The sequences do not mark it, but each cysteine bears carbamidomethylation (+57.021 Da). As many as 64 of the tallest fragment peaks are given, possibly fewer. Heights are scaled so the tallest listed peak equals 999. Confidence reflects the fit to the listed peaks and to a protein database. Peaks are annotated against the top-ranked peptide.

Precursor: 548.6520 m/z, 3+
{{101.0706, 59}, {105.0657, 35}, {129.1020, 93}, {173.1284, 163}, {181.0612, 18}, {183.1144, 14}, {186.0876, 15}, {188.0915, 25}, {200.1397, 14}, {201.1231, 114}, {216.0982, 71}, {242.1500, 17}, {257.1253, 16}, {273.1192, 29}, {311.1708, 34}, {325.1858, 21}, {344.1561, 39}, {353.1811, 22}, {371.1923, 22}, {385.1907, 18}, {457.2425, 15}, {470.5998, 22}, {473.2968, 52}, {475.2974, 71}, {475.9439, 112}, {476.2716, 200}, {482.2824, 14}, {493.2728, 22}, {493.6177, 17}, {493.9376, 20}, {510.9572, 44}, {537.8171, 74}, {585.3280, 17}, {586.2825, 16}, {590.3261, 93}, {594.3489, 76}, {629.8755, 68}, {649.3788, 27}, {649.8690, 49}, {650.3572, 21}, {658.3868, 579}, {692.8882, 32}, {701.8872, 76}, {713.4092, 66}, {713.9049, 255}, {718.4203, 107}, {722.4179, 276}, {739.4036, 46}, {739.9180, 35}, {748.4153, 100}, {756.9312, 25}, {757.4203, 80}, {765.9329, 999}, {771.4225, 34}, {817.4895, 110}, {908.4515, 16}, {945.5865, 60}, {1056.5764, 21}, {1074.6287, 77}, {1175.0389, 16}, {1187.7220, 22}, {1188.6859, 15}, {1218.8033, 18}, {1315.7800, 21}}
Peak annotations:
ion	m/z
y4	475.2974
y5 +D	590.3261
y6 +K	718.4203
y7 +V	817.4895
y8 +K	945.5865
y8^2+	473.2968
y9 +E	1074.6287
y9^2+	537.8171
y10 +I	1187.7220
y11^2+ +A	629.8755
y12 +G	1315.7800
y12^2+	658.3868
y13^2+ +Q	722.4179
y14^2+ +S	765.9329
y14^3+	510.9572
b2 +IS	201.1231
b5 +QGA	457.2425
b11^2+	585.3280
y1-H2O	129.1020
y12-H2O^2+	649.3788
y12-NH3^2+	649.8690
y13-H2O^2+	713.4092
y13-NH3^2+	713.9049
y14-H2O^2+	756.9312
y14-NH3^2+	757.4203
b2-H2O	183.1144
b3-H2O	311.1708
a2	173.1284
int. QG	186.0876
int. SQ	216.0982
int. GAI	242.1500
int. QGA	257.1253
int. SQG	273.1192
int. SQGA	344.1561
int. GAIE	371.1923
imm(Q)	101.0706
Leading candidate: ISQGAIEKVKDATRK 99%
Elemental formula: C70H126N22O23
Calculated monoisotopic mass: 1642.9366 Da
Precursor error: -1.5 ppm
Share of listed intensity explained: 78%
Bonds covered: 11 of 14
Protein: Carbamoyl-phosphate synthase [ammonia], mitochondrial (CPS1, P31327)
Protein's organism: Homo sapiens
Measured neutral mass: 1642.934 Da
Order not fixed by the main ion series: A12-K15

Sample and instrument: The sample was obtained from Homo sapiens. Fragmentation mode: HCD.